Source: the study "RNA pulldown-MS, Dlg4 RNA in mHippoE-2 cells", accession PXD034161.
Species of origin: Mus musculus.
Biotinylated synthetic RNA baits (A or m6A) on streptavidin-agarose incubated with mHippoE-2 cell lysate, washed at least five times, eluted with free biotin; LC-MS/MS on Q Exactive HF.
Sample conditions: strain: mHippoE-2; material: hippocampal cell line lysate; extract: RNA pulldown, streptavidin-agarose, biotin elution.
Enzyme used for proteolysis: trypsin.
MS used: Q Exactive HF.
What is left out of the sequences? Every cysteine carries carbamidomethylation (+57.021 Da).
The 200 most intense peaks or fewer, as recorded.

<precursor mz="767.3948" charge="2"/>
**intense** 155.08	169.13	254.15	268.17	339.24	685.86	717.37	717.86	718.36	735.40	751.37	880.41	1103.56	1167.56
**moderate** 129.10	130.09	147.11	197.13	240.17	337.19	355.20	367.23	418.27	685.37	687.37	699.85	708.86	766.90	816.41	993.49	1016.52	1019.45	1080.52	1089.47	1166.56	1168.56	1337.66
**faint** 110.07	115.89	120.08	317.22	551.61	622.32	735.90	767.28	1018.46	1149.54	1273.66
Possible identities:
#1 VPGISSIEQ(deam)GM(ox)TGLK: 99%
PTMs: deamidation on Q9 and oxidation on M11
Calculated monoisotopic mass: 1532.7756 Da
Mass error: -0.4 ppm
Intensity explained: 83%
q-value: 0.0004
From protein: YTH domain-containing family protein 3 (Ythdf3, Q8BYK6)
Species: Mus musculus
Neutral mass: 1532.775 Da
Order taken from the database: G10-M11, G13-L14
Explained peaks: 717.86 -> y14^2; 339.24 -> a4; 1167.56 -> y11; 685.86 -> y14-CH4SO^2; 1103.56 -> y11-CH4SO; 254.15 -> b3; 718.36 -> y14^2 isotope; 155.08 -> internal PG; 268.17 -> internal PGI; 880.41 -> y8; 735.40 -> parent-CH4SO^2; 751.37 -> y7; 169.13 -> a2; 367.23 -> b4; 197.13 -> b2; 1337.66 -> y13; 1080.52 -> y10; 355.20 -> internal PGIS; 147.11 -> y1; 129.10 -> y1-H2O; 993.49 -> y9; 816.41 -> y8-CH4SO; 1016.52 -> y10-CH4SO; 1168.56 -> y11 isotope; 130.09 -> y1-NH3; 687.37 -> y7-CH4SO; 418.27 -> y4; 708.86 -> y14-H2O^2; 735.90 -> parent-CH4SO^2 isotope; 1149.54 -> y11-H2O; 622.32 -> y6; 1273.66 -> y13-CH4SO; 317.22 -> y3